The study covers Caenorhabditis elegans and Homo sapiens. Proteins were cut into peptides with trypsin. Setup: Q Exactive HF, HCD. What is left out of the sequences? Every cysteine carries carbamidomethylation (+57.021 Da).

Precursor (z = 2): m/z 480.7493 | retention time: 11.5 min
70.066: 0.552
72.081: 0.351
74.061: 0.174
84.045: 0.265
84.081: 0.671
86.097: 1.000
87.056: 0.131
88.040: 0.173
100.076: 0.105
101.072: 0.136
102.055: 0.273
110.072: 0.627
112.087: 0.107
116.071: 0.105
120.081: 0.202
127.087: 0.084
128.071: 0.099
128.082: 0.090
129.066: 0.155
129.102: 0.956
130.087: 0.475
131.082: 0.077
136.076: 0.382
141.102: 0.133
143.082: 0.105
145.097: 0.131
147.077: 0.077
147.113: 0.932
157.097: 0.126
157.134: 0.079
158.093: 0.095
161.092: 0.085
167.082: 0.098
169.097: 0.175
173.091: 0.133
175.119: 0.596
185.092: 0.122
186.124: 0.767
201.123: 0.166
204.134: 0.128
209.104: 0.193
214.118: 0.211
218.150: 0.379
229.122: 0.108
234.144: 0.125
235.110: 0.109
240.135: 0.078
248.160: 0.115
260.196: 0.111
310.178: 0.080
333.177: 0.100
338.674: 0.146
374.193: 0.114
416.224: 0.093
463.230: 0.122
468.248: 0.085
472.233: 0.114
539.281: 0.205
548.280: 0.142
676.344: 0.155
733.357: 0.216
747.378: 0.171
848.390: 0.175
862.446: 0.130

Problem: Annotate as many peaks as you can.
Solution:
m/z 147.113: y1
m/z 248.160: y2
m/z 468.248: y4
m/z 539.281: y5
m/z 676.344: y6
m/z 338.674: y6^2
m/z 747.378: y7
m/z 374.193: y7^2
m/z 214.118: b2
m/z 129.102: y1-H2O
m/z 130.087: y1-NH3
m/z 87.056: a1
m/z 186.124: a2
m/z 472.233: precursor-NH3^2
m/z 72.081: imm(V)
m/z 74.061: imm(T)
m/z 84.081: imm(K-NH3)
m/z 110.072: imm(H)
m/z 136.076: imm(Y)

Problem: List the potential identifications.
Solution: NVAHAGYTK
Reliability: almost certain